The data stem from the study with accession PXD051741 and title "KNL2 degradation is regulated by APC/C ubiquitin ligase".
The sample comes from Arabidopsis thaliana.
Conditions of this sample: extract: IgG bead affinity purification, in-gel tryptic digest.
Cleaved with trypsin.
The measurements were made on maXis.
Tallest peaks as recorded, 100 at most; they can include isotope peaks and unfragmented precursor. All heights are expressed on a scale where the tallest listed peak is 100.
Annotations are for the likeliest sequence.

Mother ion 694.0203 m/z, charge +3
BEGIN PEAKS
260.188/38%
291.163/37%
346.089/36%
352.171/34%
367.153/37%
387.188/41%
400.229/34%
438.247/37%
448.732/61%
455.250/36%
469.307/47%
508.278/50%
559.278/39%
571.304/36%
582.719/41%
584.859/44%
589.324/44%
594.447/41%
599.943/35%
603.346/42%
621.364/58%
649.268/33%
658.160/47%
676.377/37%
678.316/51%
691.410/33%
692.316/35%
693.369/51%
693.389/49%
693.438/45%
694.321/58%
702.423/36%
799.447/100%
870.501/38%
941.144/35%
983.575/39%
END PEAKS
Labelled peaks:
346.089: b3
400.229: y7++
508.278: int. PPIEA
571.304: y5-H2O
589.324: y5
621.364: int. PPIEAI
799.447: y7
870.501: y8
983.575: y9
Hits:
1. DDDMPPIEAILAPLEAELK 0.90
Formula: C92H150N20O32S
Theoretical neutral mass: 2079.0446 Da
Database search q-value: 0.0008
Measured neutral mass: 2079.039 Da
Residues the ladder does not order: M4-I10, P13-L14, E15-K19